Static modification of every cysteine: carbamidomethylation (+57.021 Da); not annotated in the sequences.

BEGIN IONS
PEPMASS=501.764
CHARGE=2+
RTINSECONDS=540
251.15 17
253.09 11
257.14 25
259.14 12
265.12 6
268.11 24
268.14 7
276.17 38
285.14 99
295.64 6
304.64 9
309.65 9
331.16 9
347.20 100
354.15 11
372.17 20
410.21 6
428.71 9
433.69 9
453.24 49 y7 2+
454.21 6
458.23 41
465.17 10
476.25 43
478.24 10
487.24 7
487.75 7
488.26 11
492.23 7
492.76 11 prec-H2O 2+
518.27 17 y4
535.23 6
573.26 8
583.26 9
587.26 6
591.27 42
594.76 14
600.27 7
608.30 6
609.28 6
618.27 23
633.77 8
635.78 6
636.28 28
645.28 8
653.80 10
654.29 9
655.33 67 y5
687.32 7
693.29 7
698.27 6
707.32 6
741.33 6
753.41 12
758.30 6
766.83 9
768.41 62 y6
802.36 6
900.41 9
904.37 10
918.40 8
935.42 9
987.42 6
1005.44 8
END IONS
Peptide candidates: {"PHLHSQQR": "confident, 98%"}
Chemical formula: C42H67N17O12 | Calculated mass: 1001.5155 Da | Matched intensity: 19% | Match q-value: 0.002 | Protein: Chaperone protein DnaJ (dnaJ, Q1DEA7) | Neutral mass: 1001.513 Da | Specificity: one end was not made by the enzyme | Residues whose order the peaks leave open: S5-R8

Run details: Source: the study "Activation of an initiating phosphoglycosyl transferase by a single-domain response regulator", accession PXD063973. Taxon: Myxococcus xanthus DK 1622. Experimental condition: strain: DK1622 background; material: cells. Peptides were produced with trypsin as the protease. Acquisition: HCD on Orbitrap Exploris 480.